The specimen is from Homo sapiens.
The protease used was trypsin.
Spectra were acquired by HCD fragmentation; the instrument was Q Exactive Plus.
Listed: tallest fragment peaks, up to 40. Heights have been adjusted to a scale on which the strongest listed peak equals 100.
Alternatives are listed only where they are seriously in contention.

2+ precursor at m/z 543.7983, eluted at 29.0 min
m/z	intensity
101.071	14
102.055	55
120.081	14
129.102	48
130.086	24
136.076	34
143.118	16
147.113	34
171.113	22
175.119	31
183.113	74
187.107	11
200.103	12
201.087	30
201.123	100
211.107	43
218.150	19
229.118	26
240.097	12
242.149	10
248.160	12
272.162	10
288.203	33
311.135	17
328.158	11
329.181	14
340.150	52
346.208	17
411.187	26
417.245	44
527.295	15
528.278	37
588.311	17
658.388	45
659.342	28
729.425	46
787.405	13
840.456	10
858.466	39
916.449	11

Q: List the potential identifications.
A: EVEAIQAQAK
Probability correct: 90%

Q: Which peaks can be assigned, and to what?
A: 101.071: imm. Q, 102.055: a1, 129.102: y1-H2O, 130.086: y1-NH3, 147.113: y1, 200.103: internal QA, 201.087: internal EA, 201.123: a2, 211.107: b2-H2O, 218.150: y2, 229.118: b2, 242.149: internal IQ, 329.181: y3-NH3, 340.150: b3-H2O, 346.208: y3, 411.187: b4-H2O, 417.245: y4, 528.278: y5-NH3, 658.388: y6, 729.425: y7, 840.456: y8-H2O, 858.466: y8